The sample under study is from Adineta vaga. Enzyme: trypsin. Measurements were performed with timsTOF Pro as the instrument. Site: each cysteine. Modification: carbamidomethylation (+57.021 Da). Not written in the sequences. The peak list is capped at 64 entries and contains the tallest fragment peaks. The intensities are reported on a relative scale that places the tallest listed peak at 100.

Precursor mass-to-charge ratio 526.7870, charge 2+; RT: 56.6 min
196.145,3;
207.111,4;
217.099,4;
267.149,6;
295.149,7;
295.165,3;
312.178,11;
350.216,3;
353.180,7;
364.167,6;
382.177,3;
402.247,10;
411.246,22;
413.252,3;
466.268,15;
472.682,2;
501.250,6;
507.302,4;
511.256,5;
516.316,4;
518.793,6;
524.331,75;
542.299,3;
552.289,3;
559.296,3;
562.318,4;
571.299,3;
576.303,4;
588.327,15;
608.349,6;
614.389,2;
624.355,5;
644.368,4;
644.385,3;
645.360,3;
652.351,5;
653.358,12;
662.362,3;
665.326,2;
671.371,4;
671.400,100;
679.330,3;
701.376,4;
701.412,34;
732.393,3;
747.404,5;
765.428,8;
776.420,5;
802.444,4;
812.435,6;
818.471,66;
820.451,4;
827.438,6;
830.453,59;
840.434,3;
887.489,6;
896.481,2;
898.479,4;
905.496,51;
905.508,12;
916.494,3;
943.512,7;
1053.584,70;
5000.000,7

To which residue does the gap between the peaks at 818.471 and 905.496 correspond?
It works out to 87.025, which fits serine (S) (residue mass 87.032).

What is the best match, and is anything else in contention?
FSFFLVHR [almost certain, 99%]

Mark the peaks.
671.400 y5 | 524.331 y4 | 818.471 y6 | 905.496 y7 | 411.246 y3 | 312.178 y2 | 295.149 y2-NH3 | 887.489 y7-H2O | 364.167 b3-H2O | 207.111 a2 | 507.302 y4-NH3 | 217.099 b2-H2O | 350.216 internal LVH | 382.177 b3

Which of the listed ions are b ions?
b3.